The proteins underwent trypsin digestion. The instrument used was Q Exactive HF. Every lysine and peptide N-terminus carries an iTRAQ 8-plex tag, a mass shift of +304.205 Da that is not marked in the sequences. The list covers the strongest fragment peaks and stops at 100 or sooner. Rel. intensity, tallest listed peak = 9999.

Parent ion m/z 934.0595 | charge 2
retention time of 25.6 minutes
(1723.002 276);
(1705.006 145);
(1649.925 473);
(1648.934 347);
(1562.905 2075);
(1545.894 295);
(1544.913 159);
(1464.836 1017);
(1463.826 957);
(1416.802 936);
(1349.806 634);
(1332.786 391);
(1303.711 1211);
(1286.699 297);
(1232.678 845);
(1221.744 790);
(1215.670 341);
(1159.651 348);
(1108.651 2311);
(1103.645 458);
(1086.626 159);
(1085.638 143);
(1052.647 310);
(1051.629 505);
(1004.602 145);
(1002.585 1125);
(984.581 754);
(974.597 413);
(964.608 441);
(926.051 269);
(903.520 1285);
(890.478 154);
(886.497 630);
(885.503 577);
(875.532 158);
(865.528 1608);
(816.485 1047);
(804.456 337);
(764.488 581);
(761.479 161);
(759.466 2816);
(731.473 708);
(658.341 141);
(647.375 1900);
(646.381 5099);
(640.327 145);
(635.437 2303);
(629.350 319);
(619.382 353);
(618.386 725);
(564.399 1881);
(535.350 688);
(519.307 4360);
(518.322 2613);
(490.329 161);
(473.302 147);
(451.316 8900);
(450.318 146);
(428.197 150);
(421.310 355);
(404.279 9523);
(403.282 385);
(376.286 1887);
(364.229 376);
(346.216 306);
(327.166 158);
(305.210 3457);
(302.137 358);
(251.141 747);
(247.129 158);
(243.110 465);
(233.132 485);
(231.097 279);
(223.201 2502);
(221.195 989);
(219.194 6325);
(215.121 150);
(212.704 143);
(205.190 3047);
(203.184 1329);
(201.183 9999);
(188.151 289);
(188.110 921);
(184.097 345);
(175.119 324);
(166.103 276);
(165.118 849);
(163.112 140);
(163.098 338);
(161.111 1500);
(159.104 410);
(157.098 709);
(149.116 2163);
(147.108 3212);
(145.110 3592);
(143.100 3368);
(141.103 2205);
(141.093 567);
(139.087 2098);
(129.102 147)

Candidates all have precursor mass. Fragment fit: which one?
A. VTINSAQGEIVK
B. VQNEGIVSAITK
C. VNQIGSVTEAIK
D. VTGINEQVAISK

VNQIGSVTEAIK, candidate C.

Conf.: 99%
Assignments:
231.10 → internal-TE
243.11 → internal-NQ
302.14 → internal-TEA
305.21 → tag ion
376.29 → a1
404.28 → b1
451.32 → y1
490.33 → a2
518.32 → b2
564.40 → y2
618.39 → a3
629.35 → b3-NH3
635.44 → y3
646.38 → b3
731.47 → a4
759.47 → b4
764.49 → y4
816.49 → b5
865.53 → y5
885.50 → b6-H2O
886.50 → b6-NH3
903.52 → b6
964.61 → y6
974.60 → a7
984.58 → b7-H2O
1002.59 → b7
1051.63 → y7
1085.64 → b8-H2O
1086.63 → b8-NH3
1103.65 → b8
1108.65 → y8
1215.67 → b9-NH3
1221.74 → y9
1232.68 → b9
1286.70 → b10-NH3
1303.71 → b10
1332.79 → y10-NH3
1349.81 → y10
1416.80 → b11
1463.83 → y11
1464.84 → y11 iso1